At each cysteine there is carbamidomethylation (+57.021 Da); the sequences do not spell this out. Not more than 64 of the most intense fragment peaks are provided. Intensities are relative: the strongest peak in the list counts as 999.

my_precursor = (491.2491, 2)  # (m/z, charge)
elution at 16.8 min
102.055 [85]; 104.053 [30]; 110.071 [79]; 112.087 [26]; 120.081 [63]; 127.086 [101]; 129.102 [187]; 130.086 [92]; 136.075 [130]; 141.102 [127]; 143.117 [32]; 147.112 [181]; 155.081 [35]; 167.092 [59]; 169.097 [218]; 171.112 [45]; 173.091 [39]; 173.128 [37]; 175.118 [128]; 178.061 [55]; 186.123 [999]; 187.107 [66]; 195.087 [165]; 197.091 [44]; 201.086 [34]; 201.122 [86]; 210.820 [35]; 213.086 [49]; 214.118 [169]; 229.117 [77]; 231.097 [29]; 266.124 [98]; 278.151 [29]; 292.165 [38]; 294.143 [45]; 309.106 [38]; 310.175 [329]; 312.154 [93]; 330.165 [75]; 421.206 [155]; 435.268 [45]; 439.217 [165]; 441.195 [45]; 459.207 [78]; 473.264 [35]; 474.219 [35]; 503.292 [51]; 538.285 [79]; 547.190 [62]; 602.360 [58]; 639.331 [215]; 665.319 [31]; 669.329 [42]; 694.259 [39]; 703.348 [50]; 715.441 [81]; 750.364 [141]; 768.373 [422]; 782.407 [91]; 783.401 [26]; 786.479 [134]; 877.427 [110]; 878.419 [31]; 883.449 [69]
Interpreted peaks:
| m/z | ion |
|---|---|
| 102.055 | imm. E |
| 129.102 | y1-H2O |
| 130.086 | y1-NH3 |
| 136.075 | imm. Y |
| 147.112 | y1 |
| 173.128 | internal TV-CO |
| 186.123 | a2 |
| 197.091 | b2-NH3 |
| 201.122 | internal TV |
| 213.086 | internal ET-H2O |
| 214.118 | b2 |
| 229.117 | internal VE |
| 231.097 | internal ET |
| 292.165 | y2-H2O |
| 310.175 | y2 |
| 312.154 | internal VET-H2O |
| 330.165 | internal VET |
| 421.206 | y3-H2O |
| 439.217 | y3 |
| 459.207 | internal ETVE |
| 538.285 | y4 |
| 639.331 | y5 |
| 750.364 | y6-H2O |
| 768.373 | y6 |
Proposed peptide: NVETVEYK (very strong, 99%)
PTMs: none; Monoisotopic mass: 980.4815 Da; Precursor error: +2.2 ppm; Intensity explained: 61%; Observed mass: 980.484 Da; Peptide ends: one end was not made by the enzyme; Order taken from the database: N1-V2

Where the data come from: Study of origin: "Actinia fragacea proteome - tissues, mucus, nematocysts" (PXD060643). The origin of the sample is Actinia fragacea. The proteins were cleaved with trypsin. The mass spectrometer used for acquisition was Q Exactive HF.